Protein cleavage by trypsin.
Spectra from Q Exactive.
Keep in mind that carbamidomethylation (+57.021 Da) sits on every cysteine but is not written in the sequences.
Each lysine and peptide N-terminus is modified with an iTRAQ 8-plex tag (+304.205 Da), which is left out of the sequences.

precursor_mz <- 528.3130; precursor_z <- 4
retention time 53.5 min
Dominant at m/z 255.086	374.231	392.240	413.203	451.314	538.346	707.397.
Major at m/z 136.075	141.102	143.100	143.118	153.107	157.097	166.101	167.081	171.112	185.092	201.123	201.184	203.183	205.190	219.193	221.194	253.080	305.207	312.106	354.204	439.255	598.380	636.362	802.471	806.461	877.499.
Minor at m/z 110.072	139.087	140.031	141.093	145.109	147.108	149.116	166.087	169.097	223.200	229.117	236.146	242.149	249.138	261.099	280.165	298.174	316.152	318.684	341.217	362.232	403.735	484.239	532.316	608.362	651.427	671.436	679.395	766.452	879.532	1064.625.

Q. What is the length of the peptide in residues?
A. It has 15 residues.

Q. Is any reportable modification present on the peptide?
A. No, none to report.

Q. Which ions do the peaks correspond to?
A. 242.149 -> internal VAA, 305.207 -> cleaved tag, 392.240 -> b1, 451.314 -> y1, 538.346 -> y2, 608.362 -> a3, 636.362 -> b3, 651.427 -> y3, 766.452 -> y4, 879.532 -> y5

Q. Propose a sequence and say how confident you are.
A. SPFTVGVAAPLDLSK
Confidence: almost certain, 99%

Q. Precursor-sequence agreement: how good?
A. Computed m/z 528.3147, giving -3.1 ppm error.

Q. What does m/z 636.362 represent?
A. Peak at m/z 636.362, assigned b3: the first 3 residues (SPF), charge 1+.

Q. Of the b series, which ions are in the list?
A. b1 and b3.

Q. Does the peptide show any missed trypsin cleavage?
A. No site was missed.